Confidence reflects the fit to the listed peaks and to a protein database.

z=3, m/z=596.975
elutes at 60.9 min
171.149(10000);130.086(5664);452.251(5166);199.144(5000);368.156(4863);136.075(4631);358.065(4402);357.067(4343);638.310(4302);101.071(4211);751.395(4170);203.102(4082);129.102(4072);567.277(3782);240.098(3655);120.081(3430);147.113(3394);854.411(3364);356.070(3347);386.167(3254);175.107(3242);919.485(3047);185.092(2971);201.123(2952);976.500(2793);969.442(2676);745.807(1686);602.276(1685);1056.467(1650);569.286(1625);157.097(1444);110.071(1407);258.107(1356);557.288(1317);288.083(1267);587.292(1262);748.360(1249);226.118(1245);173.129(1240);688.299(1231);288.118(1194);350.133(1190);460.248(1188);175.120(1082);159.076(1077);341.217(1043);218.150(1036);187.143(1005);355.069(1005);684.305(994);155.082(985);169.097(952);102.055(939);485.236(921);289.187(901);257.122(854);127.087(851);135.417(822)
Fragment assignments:
147.11: y1 +K
218.15: y2 +A
289.19: y3 +A
452.25: y4 +Y
567.28: y5 +N[+0.9840]
638.31: y6 +A
751.40: y7 +L
919.49: y9 +PA
460.25: y9(2+)
976.50: y10 +G
199.14: b2 +VV
557.29: b6
129.10: y1-18
130.09: y1-17
201.12: y2-17
171.15: a2
127.09: internal GP-28
155.08: internal GP
169.10: internal PA
226.12: internal GPA
257.12: internal QQ
288.12: internal ATD
350.13: internal AN[+0.9840]Y
101.07: immonium Q
136.08: immonium Y
Candidate sequences:
1) VVATDAQQGPALAN[+0.9840]YAAK [very strong]
Modifications: deamidation on N14
Molecular formula: C78H125N21O27
Theoretical neutral mass: 1787.9054 Da
Matched intensity: 52%
Bond coverage: 11 of 17
Residues whose order the peaks leave open: A3-A6, P10-A11

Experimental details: Protease used: trypsin. For these measurements the instrument was Q Exactive HF and fragmentation was done by HCD.